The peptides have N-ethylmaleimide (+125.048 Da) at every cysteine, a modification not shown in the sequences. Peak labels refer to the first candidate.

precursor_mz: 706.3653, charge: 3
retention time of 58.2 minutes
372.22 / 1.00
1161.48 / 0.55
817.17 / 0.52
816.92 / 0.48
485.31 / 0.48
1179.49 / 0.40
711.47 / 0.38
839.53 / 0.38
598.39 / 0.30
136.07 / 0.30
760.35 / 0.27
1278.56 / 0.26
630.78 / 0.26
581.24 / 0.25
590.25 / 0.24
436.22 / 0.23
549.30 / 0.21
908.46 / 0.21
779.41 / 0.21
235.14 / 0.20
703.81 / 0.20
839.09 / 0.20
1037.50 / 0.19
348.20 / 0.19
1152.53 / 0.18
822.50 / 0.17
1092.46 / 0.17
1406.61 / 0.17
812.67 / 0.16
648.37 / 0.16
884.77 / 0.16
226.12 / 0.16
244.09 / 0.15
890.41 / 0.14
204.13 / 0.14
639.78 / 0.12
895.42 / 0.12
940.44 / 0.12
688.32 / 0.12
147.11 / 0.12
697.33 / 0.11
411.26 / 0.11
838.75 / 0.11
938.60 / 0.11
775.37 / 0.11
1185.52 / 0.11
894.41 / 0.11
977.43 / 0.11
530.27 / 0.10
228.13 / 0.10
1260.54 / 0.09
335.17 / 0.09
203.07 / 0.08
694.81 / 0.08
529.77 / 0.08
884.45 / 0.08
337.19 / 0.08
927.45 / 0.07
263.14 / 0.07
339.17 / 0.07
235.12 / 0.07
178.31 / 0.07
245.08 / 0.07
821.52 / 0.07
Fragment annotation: 147.11 = y1; 372.22 = y3; 485.31 = y4; 598.39 = y5; 711.47 = y6; 839.53 = y7; 938.60 = y8; 235.12 = b2; 348.20 = b3; 775.37 = b7; 977.43 = b9; 1092.46 = b10; 1179.49 = b11; 590.25 = b11^2; 1278.56 = b12; 639.78 = b12^2; 1406.61 = b13; 703.81 = b13^2; 760.35 = b14^2; 822.50 = y7-NH3; 1161.48 = b11-H2O; 581.24 = b11-H2O^2; 1260.54 = b12-H2O; 630.78 = b12-H2O^2; 694.81 = b13-H2O^2; 203.07 = int(DS); 226.12 = int(PQ); 228.13 = int(VQ)
Rank 1: HPIPNTDDSDSVQIIIPQK
Confidence: 0.50
Close rivals: HPIPNTDDSDSVQIILPQK (prob. 0.50)
I/L variants: identical fragment masses.
Observed mass: 2116.074 Da

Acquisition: Species listed for the study: Yarrowia lipolytica and Rhodotorula toruloides. Sample details: strain: IFO0880; material: cells; method: label-free data-dependent acquisition, Orbitrap Fusion Lumos. Protease: trypsin. The spectra were recorded with HCD fragmentation.